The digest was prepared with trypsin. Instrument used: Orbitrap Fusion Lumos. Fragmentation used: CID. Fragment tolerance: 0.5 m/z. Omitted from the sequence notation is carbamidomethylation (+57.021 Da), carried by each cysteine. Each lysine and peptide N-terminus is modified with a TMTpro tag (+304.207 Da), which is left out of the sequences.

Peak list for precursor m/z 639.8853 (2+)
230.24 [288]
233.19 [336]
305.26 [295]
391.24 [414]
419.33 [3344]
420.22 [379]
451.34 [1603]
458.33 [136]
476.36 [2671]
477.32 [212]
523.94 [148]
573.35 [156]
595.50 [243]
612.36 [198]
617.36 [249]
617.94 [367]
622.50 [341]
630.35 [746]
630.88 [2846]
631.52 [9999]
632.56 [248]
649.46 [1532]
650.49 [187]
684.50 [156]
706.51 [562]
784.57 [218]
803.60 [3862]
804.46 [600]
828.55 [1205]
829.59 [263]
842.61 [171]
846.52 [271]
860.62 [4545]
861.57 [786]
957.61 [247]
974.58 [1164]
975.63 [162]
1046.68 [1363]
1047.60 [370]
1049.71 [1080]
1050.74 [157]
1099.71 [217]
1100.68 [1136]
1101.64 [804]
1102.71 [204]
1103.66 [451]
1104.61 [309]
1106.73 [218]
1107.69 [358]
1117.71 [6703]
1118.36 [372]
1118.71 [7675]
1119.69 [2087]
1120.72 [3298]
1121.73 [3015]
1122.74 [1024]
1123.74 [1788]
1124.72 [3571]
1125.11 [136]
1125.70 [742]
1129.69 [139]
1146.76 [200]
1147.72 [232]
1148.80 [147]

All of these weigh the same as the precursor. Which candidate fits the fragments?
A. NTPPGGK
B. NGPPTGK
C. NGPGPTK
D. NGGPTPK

Chosen: C (NGPGPTK).

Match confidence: 99%
Marked peaks: y1 (451.34), y3 (649.46), y4 (706.51), y5 (803.60), y6 (860.62), b1 (419.33), b2 (476.36), b4 (630.35), b6 (828.55), y6-H2O (842.61), b2-H2O (458.33), b4-H2O (612.36), a1 (391.24), precursor-H2O++ (630.88), b1 M+1 (420.22), b2 M+1 (477.32), y3 M+1 (650.49), y5 M+1 (804.46), b6 M+1 (829.59), y6 M+1 (861.57)